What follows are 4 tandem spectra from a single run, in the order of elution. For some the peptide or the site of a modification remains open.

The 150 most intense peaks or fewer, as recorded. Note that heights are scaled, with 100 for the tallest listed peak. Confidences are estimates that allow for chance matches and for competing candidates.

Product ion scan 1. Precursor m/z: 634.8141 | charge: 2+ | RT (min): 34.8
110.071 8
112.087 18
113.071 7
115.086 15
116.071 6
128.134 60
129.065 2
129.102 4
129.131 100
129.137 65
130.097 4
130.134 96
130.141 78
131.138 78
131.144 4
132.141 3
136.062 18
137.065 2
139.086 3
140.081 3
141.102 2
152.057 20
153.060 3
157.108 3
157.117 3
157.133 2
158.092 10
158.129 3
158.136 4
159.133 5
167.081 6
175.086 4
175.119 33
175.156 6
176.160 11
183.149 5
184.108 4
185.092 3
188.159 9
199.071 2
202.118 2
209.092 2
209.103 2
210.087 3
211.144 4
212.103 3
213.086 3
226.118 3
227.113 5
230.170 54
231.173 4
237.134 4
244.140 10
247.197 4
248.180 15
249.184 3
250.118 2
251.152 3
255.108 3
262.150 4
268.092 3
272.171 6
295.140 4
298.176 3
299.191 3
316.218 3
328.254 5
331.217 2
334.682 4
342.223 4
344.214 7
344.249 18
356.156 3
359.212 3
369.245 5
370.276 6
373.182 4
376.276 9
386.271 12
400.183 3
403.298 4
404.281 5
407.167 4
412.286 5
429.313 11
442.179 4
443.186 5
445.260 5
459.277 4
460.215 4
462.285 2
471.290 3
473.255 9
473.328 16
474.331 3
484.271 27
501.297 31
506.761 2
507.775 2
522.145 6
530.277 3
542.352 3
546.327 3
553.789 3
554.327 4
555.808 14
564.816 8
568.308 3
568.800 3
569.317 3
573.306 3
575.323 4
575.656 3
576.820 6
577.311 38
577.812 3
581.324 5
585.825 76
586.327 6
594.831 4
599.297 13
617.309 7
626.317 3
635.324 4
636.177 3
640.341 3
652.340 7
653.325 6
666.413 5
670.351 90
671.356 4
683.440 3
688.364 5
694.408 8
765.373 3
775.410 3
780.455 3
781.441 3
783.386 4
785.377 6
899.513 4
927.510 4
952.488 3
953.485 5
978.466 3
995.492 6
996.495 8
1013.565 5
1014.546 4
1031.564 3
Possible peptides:
1. [+229.1629]-RDPISES[+79.9663]R, probability 95%
Modified residues: a TMT 6/10/11-plex tag on the N-terminus and phosphorylation on S7
Cleavages seen: 4 of 7
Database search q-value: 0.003
Residues the ladder does not order: P3-E6
Peak assignments:
129.13  tag reporter
130.13  tag reporter
670.35  y6-H3PO4+
130.14  tag reporter
131.14  tag reporter
585.83  prec-H3PO4++
129.14  tag reporter
128.13  tag reporter
230.17  tag ion
175.12  y1+
501.30  b2+
484.27  b2-NH3+
112.09  immonium R-NH3
386.27  b1+
158.09  y1-NH3+
244.14  y2-H3PO4+
694.41  b4-NH3+
586.33  prec-H3PO4++ iso1
785.38  y7-H3PO4+
581.32  b3-NH3+
671.36  y6-H3PO4+ iso1
460.22  y4-H3PO4+
927.51  b6+
131.14  tag reporter
442.18  y7++
899.51  a6+
231.17  tag ion iso1
373.18  y3-H3PO4+
157.11  y1-H2O+
132.14  tag reporter iso1
781.44  b5-NH3+
780.46  b5-H2O+
298.18  int(PIS)

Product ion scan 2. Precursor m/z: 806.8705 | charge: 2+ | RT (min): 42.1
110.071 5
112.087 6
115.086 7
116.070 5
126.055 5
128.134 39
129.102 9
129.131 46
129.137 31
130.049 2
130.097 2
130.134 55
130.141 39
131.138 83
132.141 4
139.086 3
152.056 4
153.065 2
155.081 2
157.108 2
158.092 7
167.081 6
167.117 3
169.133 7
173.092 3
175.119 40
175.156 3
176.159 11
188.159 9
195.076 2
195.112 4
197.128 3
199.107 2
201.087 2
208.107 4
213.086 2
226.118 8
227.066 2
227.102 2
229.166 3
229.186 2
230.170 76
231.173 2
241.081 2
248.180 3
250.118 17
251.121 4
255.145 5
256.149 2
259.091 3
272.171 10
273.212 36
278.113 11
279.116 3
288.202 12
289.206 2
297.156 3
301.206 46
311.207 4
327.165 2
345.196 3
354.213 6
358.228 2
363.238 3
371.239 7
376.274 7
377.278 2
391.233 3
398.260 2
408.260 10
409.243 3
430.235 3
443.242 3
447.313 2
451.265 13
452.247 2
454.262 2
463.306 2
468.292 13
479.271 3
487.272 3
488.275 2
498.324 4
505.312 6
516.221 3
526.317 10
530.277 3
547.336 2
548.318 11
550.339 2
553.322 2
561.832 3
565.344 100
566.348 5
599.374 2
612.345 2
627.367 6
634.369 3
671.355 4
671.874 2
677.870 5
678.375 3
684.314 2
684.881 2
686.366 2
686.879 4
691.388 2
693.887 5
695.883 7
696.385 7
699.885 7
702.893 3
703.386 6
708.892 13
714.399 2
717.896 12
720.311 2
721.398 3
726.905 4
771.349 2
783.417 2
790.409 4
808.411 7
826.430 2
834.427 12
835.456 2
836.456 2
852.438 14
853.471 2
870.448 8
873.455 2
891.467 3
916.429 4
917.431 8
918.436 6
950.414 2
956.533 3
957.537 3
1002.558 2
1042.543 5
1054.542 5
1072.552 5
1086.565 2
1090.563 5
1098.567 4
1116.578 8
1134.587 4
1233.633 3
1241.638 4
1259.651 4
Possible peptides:
1. [+229.1629]-APQTS[+79.9663]SS[+79.9663]PPPVR, probability 80%
2. [+229.1629]-APQTSS[+79.9663]S[+79.9663]PPPVR, probability 15%
Peak assignments (first sequence):
565.34  y5+
131.14  tag reporter
230.17  tag ion
130.13  tag reporter
301.21  b1+
129.13  tag reporter
175.12  y1+
130.14  tag reporter
128.13  tag reporter
273.21  a1+
129.14  tag reporter
468.29  y4+
451.27  y4-NH3+
548.32  y5-NH3+
526.32  b3+
371.24  y3+
696.39  b5-H3PO4+
158.09  y1-NH3+
354.21  y3-NH3+
627.37  b4+
112.09  immonium R-NH3
566.35  y5+ iso1
498.32  a3+
132.14  tag reporter iso1
634.37  y6-H3PO4+
391.23  int(PPPV)
721.40  y7-H3PO4+
783.42  b6-H3PO4+
157.11  y1-H2O+
599.37  a4+
327.17  int(PQT)
398.26  b2+
950.41  b7-H3PO4+
231.17  tag ion iso1

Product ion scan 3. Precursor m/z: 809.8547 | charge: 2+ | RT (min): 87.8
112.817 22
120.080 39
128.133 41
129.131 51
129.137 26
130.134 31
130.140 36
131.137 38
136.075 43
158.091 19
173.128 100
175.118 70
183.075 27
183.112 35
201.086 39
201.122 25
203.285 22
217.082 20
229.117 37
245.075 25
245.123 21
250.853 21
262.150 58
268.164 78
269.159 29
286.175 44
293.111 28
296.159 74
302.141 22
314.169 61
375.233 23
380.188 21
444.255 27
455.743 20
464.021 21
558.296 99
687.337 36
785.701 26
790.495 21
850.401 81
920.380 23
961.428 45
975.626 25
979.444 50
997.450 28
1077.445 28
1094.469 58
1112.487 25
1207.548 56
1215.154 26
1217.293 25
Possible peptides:
1. [+42.0106]-ASILDEYENS[+79.9663]LSR, probability 99%
Modified residues: acetylation on the N-terminus and phosphorylation on S10
Cleavages seen: 5 of 12
Residues the ladder does not order: A1-S2, L4-S10
Peak assignments:
173.13  int(SI-CO)
558.30  y5-H3PO4+
850.40  y7-H3PO4+
296.16  b3-H2O+
175.12  y1+
314.17  b3+
262.15  y2+
1094.47  y9-H3PO4+
1207.55  y10-H3PO4+
129.13  tag reporter
979.44  y8-H3PO4+
286.18  a3+
136.08  immonium Y
128.13  tag reporter
201.09  b2+
131.14  tag reporter
229.12  int(LD)
130.14  tag reporter
687.34  y6-H3PO4+
183.11  int(SI-H2O)
130.13  tag reporter
293.11  int(EY)
183.08  b2-H2O+
444.26  y4-H3PO4+
129.14  tag reporter
245.08  int(DE)
201.12  int(SI)
375.23  y3+
245.12  y2-NH3+
217.08  int(DE-CO)
158.09  y1-NH3+

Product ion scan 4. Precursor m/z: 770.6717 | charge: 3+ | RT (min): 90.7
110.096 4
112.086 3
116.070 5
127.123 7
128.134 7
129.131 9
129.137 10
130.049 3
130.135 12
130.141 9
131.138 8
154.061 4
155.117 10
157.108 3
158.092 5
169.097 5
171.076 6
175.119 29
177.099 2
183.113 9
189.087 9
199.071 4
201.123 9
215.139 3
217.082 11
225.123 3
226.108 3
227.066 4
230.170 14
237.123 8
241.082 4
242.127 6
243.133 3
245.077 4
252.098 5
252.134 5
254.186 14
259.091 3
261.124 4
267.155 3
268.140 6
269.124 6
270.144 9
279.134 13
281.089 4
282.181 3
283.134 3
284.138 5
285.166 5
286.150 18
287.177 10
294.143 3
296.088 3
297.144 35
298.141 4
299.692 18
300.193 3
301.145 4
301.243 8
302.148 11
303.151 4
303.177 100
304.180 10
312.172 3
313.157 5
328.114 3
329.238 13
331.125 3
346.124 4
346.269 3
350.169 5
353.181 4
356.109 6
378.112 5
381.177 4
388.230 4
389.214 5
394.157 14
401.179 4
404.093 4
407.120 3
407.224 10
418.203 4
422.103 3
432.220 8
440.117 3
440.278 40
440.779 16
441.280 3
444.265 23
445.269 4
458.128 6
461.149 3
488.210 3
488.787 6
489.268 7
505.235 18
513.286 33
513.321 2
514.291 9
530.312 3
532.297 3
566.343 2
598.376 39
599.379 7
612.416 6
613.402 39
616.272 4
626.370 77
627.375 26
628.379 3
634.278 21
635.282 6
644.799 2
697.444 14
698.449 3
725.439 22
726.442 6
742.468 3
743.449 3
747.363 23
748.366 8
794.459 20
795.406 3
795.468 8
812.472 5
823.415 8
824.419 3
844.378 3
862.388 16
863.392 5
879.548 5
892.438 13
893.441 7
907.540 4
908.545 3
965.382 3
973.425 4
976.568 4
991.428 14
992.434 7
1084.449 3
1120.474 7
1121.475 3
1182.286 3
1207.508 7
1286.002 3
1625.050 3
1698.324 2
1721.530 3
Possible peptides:
1. [+229.1629]-VDS[+79.9663]LVS[+79.9663]LSEEDLESDQR, probability 75%
2. [+229.1629]-VDS[+79.9663]LVSLS[+79.9663]EEDLESDQR, probability 25%
Peak assignments (first sequence):
303.18  y2+
626.37  b4-H3PO4+
513.29  b3-H3PO4+
175.12  y1+
627.38  b4-H3PO4+ iso1
747.36  y6+
444.27  b2+
725.44  b5-H3PO4+
634.28  y5+
286.15  y2-NH3+
505.24  y4+
862.39  y7+
230.17  tag ion
991.43  y8+
329.24  b1+
892.44  b6-H3PO4+
130.14  tag reporter
217.08  int(SE)
304.18  y2+ iso1
129.14  tag reporter
201.12  int(LS)
130.14  tag reporter
189.09  int(SE-CO)
183.11  int(LS-H2O)
514.29  b3-H3PO4+ iso1
129.13  tag reporter
748.37  y6+ iso1
823.42  b5+
131.14  tag reporter
301.24  a1+
1120.47  y9+
992.43  y8+ iso1
1207.51  y10+
128.13  tag reporter
893.44  b6-H3PO4+ iso1
127.12  tag reporter
635.28  y5+ iso1
726.44  b5-H3PO4+ iso1
285.17  y2-H2O+
158.09  y1-NH3+
863.39  y7+ iso1
346.12  int(SEE)
199.07  int(SE-H2O)
245.08  int(ED)
241.08  int(EE-H2O)
973.43  y8-H2O+
616.27  y5-H2O+
401.18  y3-NH3+
227.07  int(ED-H2O)
445.27  b2+ iso1
418.20  y3+
281.09  int(S[+79.9663]L)
243.13  int(LE)
1121.48  y9+ iso1
215.14  int(LE-CO)
628.38  b4-H3PO4+ iso2
844.38  y7-H2O+
225.12  int(LE-H2O)
157.11  y1-H2O+
488.21  y4-NH3+
824.42  b5+ iso1
328.11  int(SEE-H2O)
112.09  immonium R-NH3
461.15  int(SEED)
259.09  int(EE)
331.13  int(SDQ)

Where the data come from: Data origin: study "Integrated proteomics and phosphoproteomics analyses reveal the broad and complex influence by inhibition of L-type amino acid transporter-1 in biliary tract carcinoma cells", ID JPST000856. Sample origin: Homo sapiens. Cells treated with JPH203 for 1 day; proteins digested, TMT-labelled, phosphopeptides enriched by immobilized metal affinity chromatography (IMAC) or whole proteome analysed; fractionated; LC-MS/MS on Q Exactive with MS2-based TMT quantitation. Recorded for this sample: strain: KKU-100; material: biliary tract cancer cells; extract: IMAC phosphopeptide enrichment. The peptides come from proteins digested with trypsin. Data acquired on Q Exactive.